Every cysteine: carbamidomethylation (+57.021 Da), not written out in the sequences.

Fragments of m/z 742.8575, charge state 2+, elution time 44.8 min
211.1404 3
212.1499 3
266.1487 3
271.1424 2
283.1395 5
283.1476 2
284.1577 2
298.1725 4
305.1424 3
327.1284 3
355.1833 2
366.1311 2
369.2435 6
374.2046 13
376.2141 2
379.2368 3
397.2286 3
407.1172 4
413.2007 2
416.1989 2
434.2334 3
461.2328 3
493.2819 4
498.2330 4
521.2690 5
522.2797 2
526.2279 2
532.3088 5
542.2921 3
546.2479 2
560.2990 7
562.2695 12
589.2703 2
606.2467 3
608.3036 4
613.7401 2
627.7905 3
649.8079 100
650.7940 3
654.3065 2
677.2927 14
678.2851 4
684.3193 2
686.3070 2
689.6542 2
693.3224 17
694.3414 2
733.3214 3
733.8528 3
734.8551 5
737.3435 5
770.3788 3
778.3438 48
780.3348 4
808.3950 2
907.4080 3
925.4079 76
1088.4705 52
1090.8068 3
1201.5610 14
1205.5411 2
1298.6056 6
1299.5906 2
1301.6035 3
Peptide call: VSPLYFTDCNLR (confidence 0.50) / VSPIYFTDCNLR (confidence 0.50)
Leucine and isoleucine cannot be told apart here.
Measured neutral mass: 1483.700 Da
Matched peaks for the leading candidate: {"int. PL": 211.1404, "b3-H2O": 266.1487, "b3": 284.1577, "int. SPL": 298.1725, "int. PLY": 374.2046, "int. SPLY": 461.2328, "int. PLYF": 521.2690, "a5": 532.3088, "b5-H2O": 542.2921, "b5": 560.2990, "y4": 562.2695, "y10++": 649.8079, "y5": 677.2927, "y11-H2O++": 684.3193, "y11++": 693.3224, "prec-H2O++": 733.8528, "int. PLYFTD": 737.3435, "y6": 778.3438, "y7-H2O": 907.4080, "y7": 925.4079, "y8": 1088.4705, "y9": 1201.5610, "y10": 1298.6056}

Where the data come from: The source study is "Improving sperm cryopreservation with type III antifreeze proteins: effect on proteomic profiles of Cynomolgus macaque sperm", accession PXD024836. Recorded for this sample: organism: Macaca fascicularis; material: sperm. Protein digestion was performed with trypsin. Note that the instrument was timsTOF Pro.